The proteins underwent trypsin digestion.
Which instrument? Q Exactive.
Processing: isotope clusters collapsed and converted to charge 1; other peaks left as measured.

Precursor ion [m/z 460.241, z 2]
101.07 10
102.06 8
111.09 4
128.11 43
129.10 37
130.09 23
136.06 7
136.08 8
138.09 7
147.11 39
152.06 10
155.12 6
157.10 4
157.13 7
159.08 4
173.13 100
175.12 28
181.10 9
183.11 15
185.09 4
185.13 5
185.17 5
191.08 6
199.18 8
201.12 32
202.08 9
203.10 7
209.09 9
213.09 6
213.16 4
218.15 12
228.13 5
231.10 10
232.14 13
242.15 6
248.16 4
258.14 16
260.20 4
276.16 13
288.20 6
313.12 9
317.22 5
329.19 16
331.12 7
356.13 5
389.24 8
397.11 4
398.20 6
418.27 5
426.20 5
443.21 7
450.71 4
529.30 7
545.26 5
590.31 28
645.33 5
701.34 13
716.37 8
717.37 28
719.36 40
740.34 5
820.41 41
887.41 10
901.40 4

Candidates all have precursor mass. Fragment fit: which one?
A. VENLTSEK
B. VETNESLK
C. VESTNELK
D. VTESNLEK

D (VTESNLEK). Tally of matched b and y ions: 3 for A, 4 for B, 4 for C and 7 for D.

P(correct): 0.99
Fragment matches:
147.11	y1
276.16	y2
389.24	y3
590.31	y5
719.36	y6
820.41	y7
201.12	b2
129.10	y1-H2O
130.09	y1-NH3
258.14	y2-H2O
701.34	y6-H2O
183.11	b2-H2O
173.13	a2
202.08	int. SN
203.10	int. TE-CO
213.09	int. TE-H2O
228.13	int. NL
231.10	int. TE
313.12	int. ESN-H2O
331.12	int. ESN
102.06	imm(E)